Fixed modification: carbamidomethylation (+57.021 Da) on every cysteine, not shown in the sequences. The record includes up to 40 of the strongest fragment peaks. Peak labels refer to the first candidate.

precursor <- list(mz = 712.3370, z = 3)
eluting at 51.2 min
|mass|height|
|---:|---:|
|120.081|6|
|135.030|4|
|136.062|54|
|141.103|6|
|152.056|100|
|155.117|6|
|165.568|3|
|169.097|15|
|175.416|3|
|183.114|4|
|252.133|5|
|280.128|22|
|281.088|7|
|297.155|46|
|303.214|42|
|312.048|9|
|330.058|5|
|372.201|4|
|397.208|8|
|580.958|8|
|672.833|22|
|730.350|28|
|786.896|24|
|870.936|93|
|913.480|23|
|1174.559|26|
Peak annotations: y2 +KR = 303.214, y8 = 913.480, y10 +TC = 1174.559, y12++ +GL = 672.833, y13++ +D = 730.350, y14++ +L = 786.896, y16++ +PA = 870.936, y16+++ = 580.958, b2 +S[Phospho]L = 281.088, b2-H3PO4 = 183.114, b3-H3PO4 = 297.155, internal-PA-CO = 141.103, internal-PA = 169.097, internal-PALD = 397.208
Candidate: S[Phospho]LNPALDGLTCGLTSHDKR (prob. 90%)
Molecular formula: C85H144N27O33PS
Calculated monoisotopic mass: 2133.9878 Da
Matched intensity: 61%
Precursor neutral mass: 2133.989 Da

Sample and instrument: The origin of the sample is Homo sapiens. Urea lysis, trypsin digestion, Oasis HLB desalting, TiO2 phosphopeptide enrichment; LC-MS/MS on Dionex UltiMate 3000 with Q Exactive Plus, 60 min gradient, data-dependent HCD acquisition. Sample details: material: cancer cell line. The enzyme used for digestion was trypsin. MS used: Q Exactive Plus.